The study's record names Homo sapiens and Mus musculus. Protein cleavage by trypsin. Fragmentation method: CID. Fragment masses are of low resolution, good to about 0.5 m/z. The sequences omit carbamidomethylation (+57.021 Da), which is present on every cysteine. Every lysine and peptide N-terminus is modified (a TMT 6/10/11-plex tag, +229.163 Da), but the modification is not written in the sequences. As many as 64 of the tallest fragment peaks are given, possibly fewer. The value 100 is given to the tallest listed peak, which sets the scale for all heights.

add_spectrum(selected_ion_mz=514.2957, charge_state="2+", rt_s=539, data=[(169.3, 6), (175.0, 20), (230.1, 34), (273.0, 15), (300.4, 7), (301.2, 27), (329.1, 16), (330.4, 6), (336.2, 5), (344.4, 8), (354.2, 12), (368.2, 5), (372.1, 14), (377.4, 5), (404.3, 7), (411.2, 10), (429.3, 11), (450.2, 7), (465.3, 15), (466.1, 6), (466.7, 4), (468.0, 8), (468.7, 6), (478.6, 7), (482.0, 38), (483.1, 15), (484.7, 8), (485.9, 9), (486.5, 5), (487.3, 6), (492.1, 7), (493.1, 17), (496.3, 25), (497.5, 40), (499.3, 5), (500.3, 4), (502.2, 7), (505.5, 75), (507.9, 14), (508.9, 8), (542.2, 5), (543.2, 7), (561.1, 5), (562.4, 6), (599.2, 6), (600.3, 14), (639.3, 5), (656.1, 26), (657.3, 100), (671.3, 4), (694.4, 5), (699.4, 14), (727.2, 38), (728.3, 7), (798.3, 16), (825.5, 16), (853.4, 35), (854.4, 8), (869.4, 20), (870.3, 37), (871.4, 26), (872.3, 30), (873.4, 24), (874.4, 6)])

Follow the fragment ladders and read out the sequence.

The 2+ precursor ion, m/z 514.2957, has neutral mass 1026.577 Da.

In the y series, reading runs from the C-terminus and begins at water plus a proton (19.018):
y1 175.0: +156.0 = R
y 542.2: +367.2 = a gap, left open
y 599.2: +57.0 = G
y 656.1: +56.9 = G
y 727.2: +71.1 = A
Last y ion to MH+: 300.4 = A with the terminal +229.16

From the N-terminus, the b series, with one proton (1.007) as its origin:
b1 301.2: +300.2 = A with the terminal +229.16
b2 372.1: +70.9 = A
b3 429.3: +57.2 = G
b 543.2: +113.9 = perhaps N, or G + G
b 600.3: +57.1 = G
b 657.3: +57.0 = G
b 853.4: +196.1 = perhaps P + V (order unknown)
From the final b ion to the whole peptide (MH+ minus water): 156.2 = R

b 543.2 plus y 542.2 differs from the neutral mass plus two protons by 56.8 = G

These steps get as far as AAGGGGG[196.1]R, leaving the gaps open.

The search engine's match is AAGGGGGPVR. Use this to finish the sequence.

PV weighs 196.121, for the gap of 196.1.
Its calculated mass is 1026.577 Da, and the precursor gives 1026.577.

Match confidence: confident, 99%
Marked peaks: 175.0 (y1); 273.0 (a1); 301.2 (b1); 354.2 (b2-H2O or y3-NH3); 372.1 (b2); 411.2 (b3-H2O); 429.3 (b3); 505.5 (precursor-H2O(2+)); 542.2 (y6); 543.2 (b5); 599.2 (y7); 600.3 (b6); 656.1 (y8); 657.3 (b7); 727.2 (y9); 728.3 (y9 isotope); 853.4 (b9); 854.4 (b9 isotope)